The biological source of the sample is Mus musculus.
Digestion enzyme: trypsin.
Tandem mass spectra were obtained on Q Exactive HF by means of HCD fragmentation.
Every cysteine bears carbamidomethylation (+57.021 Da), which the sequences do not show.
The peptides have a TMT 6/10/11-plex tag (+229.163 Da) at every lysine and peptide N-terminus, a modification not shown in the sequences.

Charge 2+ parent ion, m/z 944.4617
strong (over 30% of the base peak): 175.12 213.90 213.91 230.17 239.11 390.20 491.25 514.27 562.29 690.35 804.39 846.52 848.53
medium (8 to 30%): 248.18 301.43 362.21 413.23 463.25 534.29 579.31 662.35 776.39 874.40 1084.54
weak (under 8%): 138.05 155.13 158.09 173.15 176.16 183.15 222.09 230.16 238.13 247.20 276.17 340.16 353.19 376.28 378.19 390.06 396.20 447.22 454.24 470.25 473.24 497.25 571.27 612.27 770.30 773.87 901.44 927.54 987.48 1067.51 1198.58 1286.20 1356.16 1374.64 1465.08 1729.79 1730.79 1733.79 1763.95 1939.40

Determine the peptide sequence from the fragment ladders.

Converting the precursor at m/z 944.4617 (2+) to neutral mass gives 1886.909 Da.

y series, read from the C-terminus, starting from water plus a proton (19.018):
y1 175.12: +156.10 = R
y2 276.17: +101.05 = T
y3 413.23: +137.06 = H
y4 514.27: +101.04 = T
y ion 874.40: +360.13 = a gap, not read here
y ion 987.48: +113.08 = L/I
y ion 1084.54: +97.06 = P
y ion 1198.58: +114.04 = N
Taking the last y ion from MH+ leaves 689.34 = a gap, not read here

We read the b series from the N-terminus, starting from a proton (1.007):
b1 390.20: +389.19 = C(+57.02) with the terminal +229.16
b2 491.25: +101.05 = T
b3 562.29: +71.04 = A
b4 690.35: +128.06 = Q
b5 804.39: +114.04 = N
b6 901.44: +97.05 = P
b ion 1374.64: +473.20 = a gap, not read here

Combined: CTAQNPL[360.13 Da]THTR. These steps give only the mass of each gap. Leu and Ile weigh the same, so both are written L.

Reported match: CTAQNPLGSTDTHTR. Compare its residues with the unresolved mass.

The gap of 360.13 is GSTD, calculated 360.128.
Whole peptide: calculated 1886.911 Da, measured 1886.909.

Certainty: almost certain, 99%
Peaks accounted for: {"intact tag": 230.17, "y4": 514.27, "b5": 804.39, "b1": 390.20, "b4": 690.35, "y1": 175.12, "internal TH": 239.11, "b2": 491.25, "b3": 562.29, "a1": 362.21, "y10": 1084.54, "a4": 662.35, "y3": 413.23, "a2": 463.25, "a5": 776.39, "y8": 874.40, "a3": 534.29, "y4-17": 497.25, "y11": 1198.58, "b6": 901.44, "y3-17": 396.20, "y2": 276.17, "b2-18": 473.24, "y10-17": 1067.51, "y5-17": 612.27, "internal PLGSTD": 571.27, "y1-17": 158.09, "b11": 1374.64, "y9": 987.48, "internal QNP": 340.16}